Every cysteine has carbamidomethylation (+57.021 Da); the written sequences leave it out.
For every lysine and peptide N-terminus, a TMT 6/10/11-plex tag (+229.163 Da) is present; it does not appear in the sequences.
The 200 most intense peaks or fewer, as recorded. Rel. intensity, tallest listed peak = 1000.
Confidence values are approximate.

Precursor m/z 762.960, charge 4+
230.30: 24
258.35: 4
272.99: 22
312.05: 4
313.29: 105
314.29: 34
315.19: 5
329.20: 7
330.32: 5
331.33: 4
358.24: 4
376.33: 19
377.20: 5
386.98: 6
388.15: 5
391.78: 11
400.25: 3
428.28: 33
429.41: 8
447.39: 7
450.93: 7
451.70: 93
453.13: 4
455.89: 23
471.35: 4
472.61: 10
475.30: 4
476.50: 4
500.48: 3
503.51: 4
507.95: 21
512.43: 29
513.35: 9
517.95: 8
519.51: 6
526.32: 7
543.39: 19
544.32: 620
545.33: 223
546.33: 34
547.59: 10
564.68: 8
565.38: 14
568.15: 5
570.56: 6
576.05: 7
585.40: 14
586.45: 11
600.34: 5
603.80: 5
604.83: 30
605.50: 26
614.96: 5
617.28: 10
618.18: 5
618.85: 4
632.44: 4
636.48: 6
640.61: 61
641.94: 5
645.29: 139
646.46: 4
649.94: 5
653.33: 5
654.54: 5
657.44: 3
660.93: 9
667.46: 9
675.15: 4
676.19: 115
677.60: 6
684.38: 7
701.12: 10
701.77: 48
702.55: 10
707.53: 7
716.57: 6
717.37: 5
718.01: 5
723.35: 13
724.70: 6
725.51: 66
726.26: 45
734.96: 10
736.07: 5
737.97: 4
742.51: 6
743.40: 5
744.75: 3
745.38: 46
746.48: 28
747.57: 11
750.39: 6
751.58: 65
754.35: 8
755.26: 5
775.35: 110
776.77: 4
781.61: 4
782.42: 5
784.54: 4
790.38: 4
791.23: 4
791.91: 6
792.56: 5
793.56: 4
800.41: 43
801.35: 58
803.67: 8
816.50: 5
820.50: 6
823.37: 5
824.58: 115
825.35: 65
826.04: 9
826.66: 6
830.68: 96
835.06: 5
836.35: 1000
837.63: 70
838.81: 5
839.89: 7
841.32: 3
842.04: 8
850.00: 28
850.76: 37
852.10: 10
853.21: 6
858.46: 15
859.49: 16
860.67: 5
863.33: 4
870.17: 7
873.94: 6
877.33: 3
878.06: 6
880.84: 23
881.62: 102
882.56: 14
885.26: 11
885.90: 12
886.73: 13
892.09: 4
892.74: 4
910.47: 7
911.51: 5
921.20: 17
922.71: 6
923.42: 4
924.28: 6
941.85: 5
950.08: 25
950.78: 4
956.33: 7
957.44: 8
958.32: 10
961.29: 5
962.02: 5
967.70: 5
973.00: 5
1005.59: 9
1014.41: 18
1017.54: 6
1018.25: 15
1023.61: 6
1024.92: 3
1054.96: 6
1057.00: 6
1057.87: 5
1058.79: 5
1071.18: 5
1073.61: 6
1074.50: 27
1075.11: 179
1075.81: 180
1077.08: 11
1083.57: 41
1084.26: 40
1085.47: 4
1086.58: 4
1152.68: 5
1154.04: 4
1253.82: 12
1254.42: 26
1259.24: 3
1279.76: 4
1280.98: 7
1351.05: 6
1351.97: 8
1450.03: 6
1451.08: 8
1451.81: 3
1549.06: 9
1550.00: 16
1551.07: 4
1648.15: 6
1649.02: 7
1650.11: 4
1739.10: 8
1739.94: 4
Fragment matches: 544.32 = y3 | 272.99 = y3++ | 451.70 = y4++ | 507.95 = y5++ | 645.29 = y7++ | 701.77 = y8++ | 800.41 = y10++ | 850.00 = y11++ | 950.08 = y14++ | 428.28 = b2 | 725.51 = b12++ | 775.35 = b13++ | 824.58 = b14++ | 1074.50 = b18++ | 836.35 = y19-H2O+++ | 676.19 = b11++ or y15+++ | 429.41 = b2 M+1 | 545.33 = y3 M+1
Best match: VVPQEQLQGAAVVVLCNLKPAK
Probability correct: 0.99
Close rivals: none in contention
Formula: C129[13C]12H241N32[15N]3O36S
Calculated mass: 3047.8138 Da
Bonds covered: 10 of 21
Protein match: valine--tRNA ligase (PAPYR_5117, A0ABQ8UM49)
Residues: 1194-1215

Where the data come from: Biological source: Paratrimastix pyriformis. Sample details: material: cells; tmt channels: differential centrifugation subcellular fractions (LOPIT). Proteins were cut into peptides with trypsin. The measurements used Orbitrap Fusion as the mass spectrometer and CID for fragmentation. Expect fragment mass errors of up to 0.5 m/z.